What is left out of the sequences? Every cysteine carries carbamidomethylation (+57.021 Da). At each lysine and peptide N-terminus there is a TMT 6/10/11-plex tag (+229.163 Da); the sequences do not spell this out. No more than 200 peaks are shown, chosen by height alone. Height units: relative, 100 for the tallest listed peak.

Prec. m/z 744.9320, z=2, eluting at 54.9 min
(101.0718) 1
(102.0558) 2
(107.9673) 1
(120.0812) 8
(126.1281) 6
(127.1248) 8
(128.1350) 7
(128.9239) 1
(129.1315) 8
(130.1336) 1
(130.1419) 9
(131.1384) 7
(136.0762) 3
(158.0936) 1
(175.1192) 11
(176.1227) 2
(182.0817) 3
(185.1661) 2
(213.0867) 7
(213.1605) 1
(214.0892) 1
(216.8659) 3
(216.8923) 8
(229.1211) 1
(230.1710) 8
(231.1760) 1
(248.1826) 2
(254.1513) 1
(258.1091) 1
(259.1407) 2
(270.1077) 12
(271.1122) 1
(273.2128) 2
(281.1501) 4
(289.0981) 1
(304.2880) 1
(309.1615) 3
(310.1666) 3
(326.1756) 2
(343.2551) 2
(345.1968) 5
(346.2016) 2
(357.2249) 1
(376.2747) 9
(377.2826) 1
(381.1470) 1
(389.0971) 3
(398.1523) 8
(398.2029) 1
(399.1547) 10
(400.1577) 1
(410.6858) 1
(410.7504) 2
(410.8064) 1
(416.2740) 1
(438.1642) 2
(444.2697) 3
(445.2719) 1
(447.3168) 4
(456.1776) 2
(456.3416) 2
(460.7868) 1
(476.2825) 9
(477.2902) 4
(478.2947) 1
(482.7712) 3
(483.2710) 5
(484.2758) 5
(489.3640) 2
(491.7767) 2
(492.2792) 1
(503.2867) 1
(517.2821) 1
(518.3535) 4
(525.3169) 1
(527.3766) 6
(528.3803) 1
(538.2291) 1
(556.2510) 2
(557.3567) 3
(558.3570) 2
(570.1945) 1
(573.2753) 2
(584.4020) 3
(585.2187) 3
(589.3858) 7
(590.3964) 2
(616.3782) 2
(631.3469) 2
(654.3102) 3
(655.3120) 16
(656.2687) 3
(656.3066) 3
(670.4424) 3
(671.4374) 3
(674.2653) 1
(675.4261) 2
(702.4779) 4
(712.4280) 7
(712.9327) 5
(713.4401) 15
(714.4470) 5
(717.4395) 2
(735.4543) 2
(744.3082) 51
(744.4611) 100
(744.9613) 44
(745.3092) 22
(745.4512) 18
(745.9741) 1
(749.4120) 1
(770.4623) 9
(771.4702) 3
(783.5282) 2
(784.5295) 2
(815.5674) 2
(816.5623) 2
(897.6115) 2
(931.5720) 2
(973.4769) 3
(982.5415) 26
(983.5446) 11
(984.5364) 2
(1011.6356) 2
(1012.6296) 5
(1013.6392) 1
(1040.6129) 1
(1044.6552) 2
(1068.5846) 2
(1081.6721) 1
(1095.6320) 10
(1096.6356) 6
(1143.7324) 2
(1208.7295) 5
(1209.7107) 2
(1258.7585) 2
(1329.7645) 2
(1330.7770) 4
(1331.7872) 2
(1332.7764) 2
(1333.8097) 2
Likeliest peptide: LLAGEGPDLLVY
Posterior probability: 0.99
Molecular formula: C67[13C]4H114N13[15N]O20 | Error: +3.8 ppm | Intensity explained: 27% | Bond coverage: 10 of 11 | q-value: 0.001 | Protein's organism: Rattus norvegicus | Observed mass: 1487.849 Da | Peptide ends: one end was not made by the enzyme
Ions assigned:
- 102.06: imm. E
- 126.13: reporter
- 127.12: reporter
- 128.14: reporter
- 129.13: reporter
- 130.13: reporter
- 130.14: reporter
- 131.14: reporter
- 136.08: imm. Y
- 182.08: y1
- 230.17: cleaved tag
- 231.18: cleaved tag M+1
- 258.11: int(AGE)
- 270.11: int(GPD)
- 271.11: int(GPD) M+1
- 281.15: y2
- 343.26: b1
- 399.15: int(EGPD)
- 400.16: int(EGPD) M+1
- 456.34: b2
- 527.38: b3
- 528.38: b3 M+1
- 584.40: b4
- 713.44: b5
- 714.45: b5 M+1
- 770.46: b6
- 771.47: b6 M+1
- 982.54: b8
- 983.54: b8 M+1
- 1095.63: b9
- 1096.64: b9 M+1

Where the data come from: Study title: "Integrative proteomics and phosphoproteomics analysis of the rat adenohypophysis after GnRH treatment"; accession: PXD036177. Material from Rattus norvegicus was analysed. Sample details: material: adenohypophysis; multiplexed conditions: negative control and GnRH (gonadorelin) treated. Proteins were cut into peptides with trypsin. Acquired on Q Exactive HF with HCD.